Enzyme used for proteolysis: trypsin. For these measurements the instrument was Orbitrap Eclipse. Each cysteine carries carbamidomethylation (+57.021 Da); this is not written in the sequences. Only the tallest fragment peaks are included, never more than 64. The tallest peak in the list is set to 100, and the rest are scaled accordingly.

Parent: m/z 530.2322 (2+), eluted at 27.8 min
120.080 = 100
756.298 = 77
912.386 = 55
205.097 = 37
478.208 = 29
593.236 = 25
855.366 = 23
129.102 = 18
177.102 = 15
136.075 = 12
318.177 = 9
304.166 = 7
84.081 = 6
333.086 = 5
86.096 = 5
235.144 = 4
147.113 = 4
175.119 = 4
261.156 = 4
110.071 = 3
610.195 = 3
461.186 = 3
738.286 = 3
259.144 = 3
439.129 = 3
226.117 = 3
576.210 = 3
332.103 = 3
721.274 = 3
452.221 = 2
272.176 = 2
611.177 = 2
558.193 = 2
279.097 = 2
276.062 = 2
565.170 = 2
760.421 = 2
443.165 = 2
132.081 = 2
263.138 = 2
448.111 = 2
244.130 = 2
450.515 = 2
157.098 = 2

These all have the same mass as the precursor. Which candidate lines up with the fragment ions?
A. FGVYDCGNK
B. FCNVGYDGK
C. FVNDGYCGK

Choice A, FGVYDCGNK. Matched fragment ions of the b and y series: 10 for A, 2 for B and 2 for C.

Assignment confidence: 99%
Interpreted peaks:
  147.113 y1
  261.156 y2
  318.177 y3
  478.208 y4
  593.236 y5
  756.298 y6
  855.366 y7
  912.386 y8
  205.097 b2
  304.166 b3
  129.102 y1-H2O
  244.130 y2-NH3
  461.186 y4-NH3
  576.210 y5-NH3
  738.286 y6-H2O
  177.102 a2
  157.098 int GV
  235.144 int VY-CO
  263.138 int VY
  279.097 int YD
  332.103 int CGN
  333.086 int DCG
  439.129 int YDC
  84.081 imm K-NH3
  120.080 imm F
  136.075 imm Y